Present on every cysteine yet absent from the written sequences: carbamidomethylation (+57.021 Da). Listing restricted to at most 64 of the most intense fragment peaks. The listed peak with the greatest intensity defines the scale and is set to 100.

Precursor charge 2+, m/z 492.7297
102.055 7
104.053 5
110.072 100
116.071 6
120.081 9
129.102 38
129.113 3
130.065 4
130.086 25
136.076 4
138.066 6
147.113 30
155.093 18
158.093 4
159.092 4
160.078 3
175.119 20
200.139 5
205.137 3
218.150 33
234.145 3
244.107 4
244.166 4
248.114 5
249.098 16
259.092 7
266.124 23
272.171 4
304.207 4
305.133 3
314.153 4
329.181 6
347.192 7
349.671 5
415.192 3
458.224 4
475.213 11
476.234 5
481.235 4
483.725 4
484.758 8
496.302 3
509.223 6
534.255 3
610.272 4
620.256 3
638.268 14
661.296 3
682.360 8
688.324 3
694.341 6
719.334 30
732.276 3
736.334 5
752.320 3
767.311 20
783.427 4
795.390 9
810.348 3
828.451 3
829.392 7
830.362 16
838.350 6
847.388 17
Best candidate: HQGWEEAK
Probability correct: 0.99
Also possible: nothing close
Modifications: none
Chemical formula: C43H61N13O14
Theoretical neutral mass: 983.4461 Da
Error: -1.3 ppm
Bonds covered: 6 of 7
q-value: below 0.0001
Protein: High affinity cationic amino acid transporter 1 (Slc7a1, Q09143)
Protein's organism: Mus musculus
Observed mass: 983.445 Da
Peak annotations:
147.113 → y1
218.150 → y2
347.192 → y3
476.234 → y4
719.334 → y6
847.388 → y7
266.124 → b2
509.223 → b4
638.268 → b5
767.311 → b6
838.350 → b7
129.102 → y1-H2O
130.086 → y1-NH3
200.139 → y2-H2O
329.181 → y3-H2O
458.224 → y4-H2O
830.362 → y7-NH3
415.192 → y7-H2O^2
248.114 → b2-H2O
249.098 → b2-NH3
305.133 → b3-H2O
620.256 → b5-H2O
610.272 → a5
810.348 → a7
483.725 → prec-H2O^2
244.107 → internal GW
259.092 → internal EE
102.055 → imm. E
110.072 → imm. H
159.092 → imm. W

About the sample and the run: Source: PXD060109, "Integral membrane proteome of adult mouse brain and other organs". This sample is of Mus musculus origin. The sample: genotype: wild type; material: spleen; extract: integral membrane fraction (carbonate-extracted); time: adult. enzyme=trypsin.